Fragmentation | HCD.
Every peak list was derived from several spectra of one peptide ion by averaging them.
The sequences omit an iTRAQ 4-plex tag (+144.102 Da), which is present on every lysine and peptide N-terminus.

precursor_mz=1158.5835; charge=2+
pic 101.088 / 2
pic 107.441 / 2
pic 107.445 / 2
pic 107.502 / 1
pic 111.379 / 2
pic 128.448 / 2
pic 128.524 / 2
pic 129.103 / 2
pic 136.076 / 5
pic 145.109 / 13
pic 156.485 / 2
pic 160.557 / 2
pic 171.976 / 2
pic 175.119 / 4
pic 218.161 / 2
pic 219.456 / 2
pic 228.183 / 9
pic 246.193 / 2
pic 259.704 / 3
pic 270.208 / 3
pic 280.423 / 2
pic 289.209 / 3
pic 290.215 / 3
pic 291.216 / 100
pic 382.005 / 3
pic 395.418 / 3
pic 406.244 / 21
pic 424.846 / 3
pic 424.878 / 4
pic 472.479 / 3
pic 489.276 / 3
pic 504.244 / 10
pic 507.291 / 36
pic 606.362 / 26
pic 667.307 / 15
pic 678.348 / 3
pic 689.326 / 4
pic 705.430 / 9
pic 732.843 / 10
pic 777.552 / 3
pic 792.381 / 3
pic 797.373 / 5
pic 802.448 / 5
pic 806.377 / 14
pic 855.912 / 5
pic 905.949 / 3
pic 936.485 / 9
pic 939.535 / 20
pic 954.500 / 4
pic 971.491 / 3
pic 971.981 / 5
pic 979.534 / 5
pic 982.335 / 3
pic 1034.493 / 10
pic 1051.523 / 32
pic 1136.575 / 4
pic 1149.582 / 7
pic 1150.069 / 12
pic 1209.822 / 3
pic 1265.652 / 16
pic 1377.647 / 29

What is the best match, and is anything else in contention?
TEEYIRDPNDSFVVTDK
Certainty: firm

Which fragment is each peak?
136.076 immonium Y; 145.109 intact tag; 218.161 a1; 291.216 y1; 406.244 y2; 489.276 y3-H2O; 504.244 b3; 507.291 y3; 606.362 y4; 667.307 b4; 689.326 b10 2+; 705.430 y5; 732.843 b11 2+; 797.373 b12-H2O 2+; 806.377 b12 2+; 855.912 b13 2+; 939.535 y7; 971.491 y15 2+; 971.981 y15 2+ 13C; 1034.493 b7-NH3; 1051.523 b7; 1149.582 precursor-H2O 2+; 1150.069 precursor-NH3 2+; 1265.652 y10; 1377.647 b10

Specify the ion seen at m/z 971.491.
The ion observed at m/z 971.491 is y15 2+. It represents the last 15 residues (EYIRDPNDSFVVTDK), charge 2+.